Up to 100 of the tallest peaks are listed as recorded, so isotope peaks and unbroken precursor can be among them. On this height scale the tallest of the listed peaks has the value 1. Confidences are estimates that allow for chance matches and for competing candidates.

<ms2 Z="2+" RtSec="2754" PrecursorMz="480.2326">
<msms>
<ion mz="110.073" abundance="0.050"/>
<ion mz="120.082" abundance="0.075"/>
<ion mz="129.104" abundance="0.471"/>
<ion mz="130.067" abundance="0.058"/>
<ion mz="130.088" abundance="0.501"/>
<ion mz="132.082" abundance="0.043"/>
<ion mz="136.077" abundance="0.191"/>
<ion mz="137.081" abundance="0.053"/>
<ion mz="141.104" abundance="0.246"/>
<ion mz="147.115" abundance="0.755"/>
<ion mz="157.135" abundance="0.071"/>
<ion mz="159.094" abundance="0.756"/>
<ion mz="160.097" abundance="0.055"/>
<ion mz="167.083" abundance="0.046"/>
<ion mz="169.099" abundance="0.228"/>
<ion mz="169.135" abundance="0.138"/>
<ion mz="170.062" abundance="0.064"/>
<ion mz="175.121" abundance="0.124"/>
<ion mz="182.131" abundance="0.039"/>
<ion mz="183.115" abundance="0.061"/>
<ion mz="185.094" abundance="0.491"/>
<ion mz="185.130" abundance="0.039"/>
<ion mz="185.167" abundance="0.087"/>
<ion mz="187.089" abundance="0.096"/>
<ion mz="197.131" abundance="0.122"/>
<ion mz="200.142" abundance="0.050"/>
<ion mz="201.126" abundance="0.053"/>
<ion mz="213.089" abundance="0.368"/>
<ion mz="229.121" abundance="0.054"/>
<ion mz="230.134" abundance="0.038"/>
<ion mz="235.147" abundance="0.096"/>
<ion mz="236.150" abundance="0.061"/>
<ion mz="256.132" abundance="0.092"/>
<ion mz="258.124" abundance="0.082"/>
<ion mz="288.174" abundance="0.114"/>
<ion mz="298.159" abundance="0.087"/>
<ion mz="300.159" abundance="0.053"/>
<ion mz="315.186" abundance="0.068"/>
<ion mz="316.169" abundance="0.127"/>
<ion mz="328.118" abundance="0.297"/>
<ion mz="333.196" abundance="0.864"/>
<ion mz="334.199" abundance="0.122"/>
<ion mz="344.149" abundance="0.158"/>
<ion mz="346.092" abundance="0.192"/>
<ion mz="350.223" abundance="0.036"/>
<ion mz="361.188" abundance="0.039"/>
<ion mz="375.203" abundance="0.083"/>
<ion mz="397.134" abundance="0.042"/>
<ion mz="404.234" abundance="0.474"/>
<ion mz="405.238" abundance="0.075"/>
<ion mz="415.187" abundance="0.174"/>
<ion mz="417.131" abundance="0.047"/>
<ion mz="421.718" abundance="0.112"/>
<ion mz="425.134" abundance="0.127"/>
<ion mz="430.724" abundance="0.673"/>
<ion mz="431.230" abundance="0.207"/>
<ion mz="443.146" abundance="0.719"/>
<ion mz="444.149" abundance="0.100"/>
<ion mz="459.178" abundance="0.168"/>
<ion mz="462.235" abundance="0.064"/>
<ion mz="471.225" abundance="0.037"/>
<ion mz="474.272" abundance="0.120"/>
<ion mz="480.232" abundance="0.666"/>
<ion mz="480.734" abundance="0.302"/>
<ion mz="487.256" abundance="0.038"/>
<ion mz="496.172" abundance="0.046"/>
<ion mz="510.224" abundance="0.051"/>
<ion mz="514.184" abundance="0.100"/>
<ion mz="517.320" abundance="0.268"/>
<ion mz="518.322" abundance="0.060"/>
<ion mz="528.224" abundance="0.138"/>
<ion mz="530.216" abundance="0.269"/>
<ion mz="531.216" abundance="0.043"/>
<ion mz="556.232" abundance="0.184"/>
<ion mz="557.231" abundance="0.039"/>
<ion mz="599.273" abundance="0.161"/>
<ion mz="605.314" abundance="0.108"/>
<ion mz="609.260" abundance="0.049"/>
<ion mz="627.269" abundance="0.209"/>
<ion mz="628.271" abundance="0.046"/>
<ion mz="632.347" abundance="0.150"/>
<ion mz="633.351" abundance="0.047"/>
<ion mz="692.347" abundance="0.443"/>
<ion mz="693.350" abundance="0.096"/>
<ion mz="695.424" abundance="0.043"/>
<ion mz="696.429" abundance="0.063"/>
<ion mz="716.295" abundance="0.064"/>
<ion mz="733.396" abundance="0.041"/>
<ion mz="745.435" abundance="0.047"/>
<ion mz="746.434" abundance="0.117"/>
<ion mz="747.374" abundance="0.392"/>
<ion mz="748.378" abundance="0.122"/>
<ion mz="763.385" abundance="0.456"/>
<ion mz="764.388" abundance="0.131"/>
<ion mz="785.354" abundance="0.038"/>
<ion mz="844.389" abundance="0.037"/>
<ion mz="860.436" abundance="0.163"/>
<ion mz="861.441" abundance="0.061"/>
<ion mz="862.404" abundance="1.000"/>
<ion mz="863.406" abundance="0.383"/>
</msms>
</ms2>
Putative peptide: PDDDIAWK
Estimated probability: 99%
Also possible: none in contention
Modified residues: none; Calculated mass: 958.4396 Da; Error: +11.5 ppm; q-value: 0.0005; Source protein: Fructokinase (KII88_01865, A0AB35FY96); Taxon: Leuconostoc gelidum
Assignments: 862.404 (y7), 333.196 (y2), 159.094 (immonium W), 147.115 (y1), 443.146 (b4), 480.232 (prec 2+), 130.088 (y1-NH3), 185.094 (a2), 404.234 (y3), 129.104 (y1-H2O), 747.374 (y6), 863.406 (y7 isotope), 213.089 (b2), 480.734 (prec 2+ isotope), 328.118 (b3), 517.320 (y4), 627.269 (b6), 346.092 (DDD internal), 556.232 (b5), 415.187 (DDIA internal), 459.178 (DDDI internal), 599.273 (a6), 344.149 (DDI internal), 632.347 (y5), 425.134 (b4-H2O), 316.169 (y2-NH3), 748.378 (y6 isotope), 334.199 (y2 isotope), 444.149 (b4 isotope), 258.124 (AW internal), 405.238 (y3 isotope), 157.135 (IA-CO internal), 315.186 (y2-H2O), 518.322 (y4 isotope), 160.097 (immonium W isotope), 229.121 (DI internal), 300.159 (DIA internal), 201.126 (DI-CO internal), 609.260 (b6-H2O), 633.351 (y5 isotope), 628.271 (b6 isotope), 557.231 (b5 isotope), 185.130 (IA internal), 230.134 (AW-CO internal), 844.389 (y7-H2O), 471.225 (prec-H2O 2+)

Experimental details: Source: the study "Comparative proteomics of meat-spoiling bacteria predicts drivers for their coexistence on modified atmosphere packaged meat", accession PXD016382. Sample conditions: material: bacterial cells; medium: meat simulation medium; time: exponential growth phase. Protease for the digest: trypsin. Fragmentation: HCD; instrument: Q Exactive HF-X.